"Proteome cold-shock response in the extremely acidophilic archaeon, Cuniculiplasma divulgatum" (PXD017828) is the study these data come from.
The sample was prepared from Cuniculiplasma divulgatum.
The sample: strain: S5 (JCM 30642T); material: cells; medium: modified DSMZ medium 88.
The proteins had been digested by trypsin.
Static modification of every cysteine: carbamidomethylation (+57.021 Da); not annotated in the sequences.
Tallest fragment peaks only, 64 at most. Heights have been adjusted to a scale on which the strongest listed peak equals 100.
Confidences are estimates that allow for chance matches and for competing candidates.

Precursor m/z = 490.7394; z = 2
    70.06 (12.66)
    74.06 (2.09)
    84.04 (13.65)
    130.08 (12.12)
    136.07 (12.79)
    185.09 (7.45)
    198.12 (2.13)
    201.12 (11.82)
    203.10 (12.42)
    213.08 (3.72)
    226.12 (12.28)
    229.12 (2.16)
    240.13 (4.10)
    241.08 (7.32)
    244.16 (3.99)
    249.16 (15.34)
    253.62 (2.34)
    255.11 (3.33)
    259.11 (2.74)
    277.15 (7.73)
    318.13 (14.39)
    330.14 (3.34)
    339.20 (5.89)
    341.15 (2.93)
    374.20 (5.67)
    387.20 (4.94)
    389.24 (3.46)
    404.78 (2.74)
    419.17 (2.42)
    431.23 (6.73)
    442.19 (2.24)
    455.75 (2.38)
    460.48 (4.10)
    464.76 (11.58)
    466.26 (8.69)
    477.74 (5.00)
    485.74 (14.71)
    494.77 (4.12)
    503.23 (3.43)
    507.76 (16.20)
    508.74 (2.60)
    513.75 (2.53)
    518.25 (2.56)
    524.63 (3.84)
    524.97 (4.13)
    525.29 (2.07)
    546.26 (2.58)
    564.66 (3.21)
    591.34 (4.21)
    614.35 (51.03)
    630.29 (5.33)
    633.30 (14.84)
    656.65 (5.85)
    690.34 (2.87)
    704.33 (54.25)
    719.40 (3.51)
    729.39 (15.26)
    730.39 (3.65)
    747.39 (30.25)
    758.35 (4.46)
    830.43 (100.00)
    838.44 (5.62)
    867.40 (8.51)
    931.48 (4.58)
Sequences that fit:
  LYASDAANR | fairly confident
Modifications: none | Calculated monoisotopic mass: 979.4723 Da | Intensity explained: 18% | Bond coverage: 5 of 8 | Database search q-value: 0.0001 | Source protein: Acyl-CoA dehydrogenase (CSP5_1741, A0A1N5WD17) | Organism: Cuniculiplasma divulgatum | Neutral mass: 979.464 Da | Order taken from the database: A6-R9
Assignments:
249.16  a2
277.15  b2
431.23  y4
546.26  y5
633.30  y6
704.33  y7
867.40  y8